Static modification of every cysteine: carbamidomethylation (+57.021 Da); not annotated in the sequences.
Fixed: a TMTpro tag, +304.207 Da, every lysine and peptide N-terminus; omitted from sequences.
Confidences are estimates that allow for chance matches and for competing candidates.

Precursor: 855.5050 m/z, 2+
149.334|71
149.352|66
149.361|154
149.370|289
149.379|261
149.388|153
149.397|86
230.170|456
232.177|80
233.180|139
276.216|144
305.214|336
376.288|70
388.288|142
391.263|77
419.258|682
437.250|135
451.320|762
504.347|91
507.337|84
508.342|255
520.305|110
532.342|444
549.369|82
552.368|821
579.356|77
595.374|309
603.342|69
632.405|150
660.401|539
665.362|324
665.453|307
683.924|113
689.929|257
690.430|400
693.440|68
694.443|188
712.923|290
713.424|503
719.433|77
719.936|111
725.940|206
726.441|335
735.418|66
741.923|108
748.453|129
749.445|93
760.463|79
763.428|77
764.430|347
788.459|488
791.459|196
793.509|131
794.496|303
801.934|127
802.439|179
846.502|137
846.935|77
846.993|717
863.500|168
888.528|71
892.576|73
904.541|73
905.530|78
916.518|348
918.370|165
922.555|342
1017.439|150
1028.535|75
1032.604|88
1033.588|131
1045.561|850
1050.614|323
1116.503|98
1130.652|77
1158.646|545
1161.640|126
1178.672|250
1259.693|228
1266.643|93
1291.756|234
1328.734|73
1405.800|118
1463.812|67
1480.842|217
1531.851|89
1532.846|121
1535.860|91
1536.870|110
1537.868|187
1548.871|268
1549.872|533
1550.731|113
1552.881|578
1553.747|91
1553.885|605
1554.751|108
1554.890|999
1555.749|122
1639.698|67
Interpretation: NLQQQEITK
Confidence in the match: very high, 99%
Also possible: nothing close
Chemical formula: C62[13C]14H130N16[15N]4O23; Calculated mass: 1708.9969 Da; Precursor error: -0.8 ppm; Share of listed intensity explained: 43%; Bond coverage: 8 of 8; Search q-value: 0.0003
Fragment annotation:
b6 1045.561
y2 552.368
y1 451.320
p-NH3^2 846.993
b1 419.258
b7 1158.646
b3 660.401
b4 788.459
b2 532.342
b5 916.518
y5 922.555
intact tag 305.214
y6 1050.614
y3 665.453
y4 794.496
y7 1178.672
y8 1291.756
b8 1259.693
a3 632.405
p-H2O^2 846.502
y6-NH3 1033.588
y7-NH3 1161.640
a2 504.347
y6-H2O 1032.604
a4 760.463
y5-NH3 905.530
a7 1130.652
a1 391.263
b6-NH3 1028.535
y5-H2O 904.541
a5 888.528

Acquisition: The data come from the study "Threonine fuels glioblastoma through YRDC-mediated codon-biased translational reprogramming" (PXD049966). Species: Homo sapiens. Proteolysis was carried out with trypsin. Measured on Orbitrap Fusion Lumos (HCD).